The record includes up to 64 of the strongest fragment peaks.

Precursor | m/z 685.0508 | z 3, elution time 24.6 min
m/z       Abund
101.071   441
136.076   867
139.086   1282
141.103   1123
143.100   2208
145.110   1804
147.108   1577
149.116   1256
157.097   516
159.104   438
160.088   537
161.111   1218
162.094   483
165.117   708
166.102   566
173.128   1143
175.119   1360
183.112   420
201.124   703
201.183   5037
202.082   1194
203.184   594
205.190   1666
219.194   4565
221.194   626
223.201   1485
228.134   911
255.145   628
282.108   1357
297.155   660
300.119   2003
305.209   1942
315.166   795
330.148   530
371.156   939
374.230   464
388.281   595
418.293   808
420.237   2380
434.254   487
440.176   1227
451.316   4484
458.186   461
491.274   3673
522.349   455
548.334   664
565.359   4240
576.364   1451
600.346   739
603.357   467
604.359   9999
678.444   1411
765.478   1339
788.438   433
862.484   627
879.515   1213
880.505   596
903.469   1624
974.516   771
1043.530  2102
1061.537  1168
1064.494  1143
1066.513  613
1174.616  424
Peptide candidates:
* (itraq8)-DALPSDASLNSLNK(itraq8) (confidence 0.99)
Formula: C74[13C]14H149N23[15N]2O30 | Monoisotopic mass: 2052.1313 Da | Error: -0.3 ppm | Explained intensity: 56% | Backbone bonds with an ion: 12 of 13 | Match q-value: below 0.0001 | Residues the ladder does not order: P4-S5
Annotation: 451.32 y1 +K(itraq8), 565.36 y2 +N, 678.44 y3 +L, 765.48 y4 +S, 879.52 y5 +N, 420.24 b1 +(itraq8)-D, 491.27 b2 +A, 604.36 b3 +L, 788.44 b5 +PS, 903.47 b6 +D, 974.52 b7 +A, 1061.54 b8 +S, 1174.62 b9 +L, 548.33 y2-17, 862.48 y5-17, 1043.53 b8-18, 576.36 a3, 173.13 SL-28 internal, 183.11 SL-18 internal, 201.12 SL internal, 202.08 NS internal, 228.13 LN internal, 282.11 PSD-18 internal, 297.16 SLN-18 internal, 300.12 PSD internal, 315.17 SLN internal, 371.16 PSDA internal, 458.19 PSDAS internal, 305.21 tag ion

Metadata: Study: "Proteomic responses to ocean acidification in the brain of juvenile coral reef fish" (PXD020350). Biological source: Acanthochromis polyacanthus. The sample: material: whole brain; time: juvenile, 5 weeks old; extract: protein, tryptic peptides, SCX fractionated; mixed channels: control and elevated CO2 (short-term, long-term, inter-generational) for sensitive and tolerant parental phenotypes. Protease: trypsin. Source instrument: Q Exactive HF.